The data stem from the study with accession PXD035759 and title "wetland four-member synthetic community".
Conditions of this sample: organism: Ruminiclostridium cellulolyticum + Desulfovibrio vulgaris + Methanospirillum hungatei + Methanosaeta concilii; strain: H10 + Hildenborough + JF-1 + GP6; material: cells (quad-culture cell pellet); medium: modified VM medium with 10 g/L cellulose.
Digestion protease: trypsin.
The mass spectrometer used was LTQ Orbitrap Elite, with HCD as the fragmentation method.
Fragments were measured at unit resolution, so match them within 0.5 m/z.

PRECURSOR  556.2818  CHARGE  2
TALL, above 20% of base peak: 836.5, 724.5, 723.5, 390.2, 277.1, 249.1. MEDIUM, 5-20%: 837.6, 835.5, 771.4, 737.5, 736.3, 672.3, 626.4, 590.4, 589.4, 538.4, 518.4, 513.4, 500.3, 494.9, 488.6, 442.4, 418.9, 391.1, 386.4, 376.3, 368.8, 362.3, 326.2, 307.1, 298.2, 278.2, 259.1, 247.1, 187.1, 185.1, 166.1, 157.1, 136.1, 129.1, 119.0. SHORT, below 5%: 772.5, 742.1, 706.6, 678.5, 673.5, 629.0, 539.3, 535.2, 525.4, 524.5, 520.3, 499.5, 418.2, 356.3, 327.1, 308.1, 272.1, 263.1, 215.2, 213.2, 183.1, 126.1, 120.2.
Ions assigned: 390.2 is y3 | 518.4 is y5 | 589.4 is y6 | 736.3 is y7 | 835.5 is y8 | 277.1 is b2 | 376.3 is b3 | 836.5 is b8 | 500.3 is y5-H2O | 249.1 is a2 | 136.1 is Y immonium | 391.1 is y3 M+1 | 590.4 is y6 M+1 | 737.5 is y7 M+1 | 837.6 is b8 M+1
Plausible peptides:
1. IYVM[+15.9949]AGANTR: high
Intensity explained: 38% | Backbone bonds with an ion: 6 of 9 | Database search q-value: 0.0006 | Taxon: Ruminiclostridium cellulolyticum | Observed mass: 1110.549 Da | Stretches of unproven order: I1-Y2, G6-A7, T9-R10